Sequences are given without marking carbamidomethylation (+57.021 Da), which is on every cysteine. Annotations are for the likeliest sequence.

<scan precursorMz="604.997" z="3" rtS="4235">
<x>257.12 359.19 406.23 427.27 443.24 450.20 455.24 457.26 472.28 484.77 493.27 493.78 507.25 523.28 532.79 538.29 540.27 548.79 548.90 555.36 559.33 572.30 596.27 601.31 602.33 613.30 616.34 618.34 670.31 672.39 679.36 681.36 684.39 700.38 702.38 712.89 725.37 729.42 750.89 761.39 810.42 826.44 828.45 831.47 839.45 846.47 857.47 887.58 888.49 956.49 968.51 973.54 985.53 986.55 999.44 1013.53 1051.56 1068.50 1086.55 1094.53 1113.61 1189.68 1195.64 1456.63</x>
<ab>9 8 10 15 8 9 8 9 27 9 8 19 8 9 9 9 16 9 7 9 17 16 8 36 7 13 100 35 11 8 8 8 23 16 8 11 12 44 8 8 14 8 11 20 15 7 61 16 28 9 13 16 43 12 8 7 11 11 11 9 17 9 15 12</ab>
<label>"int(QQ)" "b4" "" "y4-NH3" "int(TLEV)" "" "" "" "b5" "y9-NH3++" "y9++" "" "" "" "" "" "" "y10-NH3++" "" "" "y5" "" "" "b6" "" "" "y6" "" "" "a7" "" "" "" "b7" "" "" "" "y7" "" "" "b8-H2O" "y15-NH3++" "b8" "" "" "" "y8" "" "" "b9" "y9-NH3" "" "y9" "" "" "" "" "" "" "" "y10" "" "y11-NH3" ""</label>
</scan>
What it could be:
  SGLTLEVQQQLGDGVIR (prob. 99%)
PTMs: none | Chemical formula: C77H133N23O27 | Calculated monoisotopic mass: 1811.9741 Da | Explained intensity: 51% | Bonds covered: 9 of 16 | Precursor neutral mass: 1811.969 Da

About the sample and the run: The proteins underwent trypsin digestion. Note that the instrument was timsTOF Pro.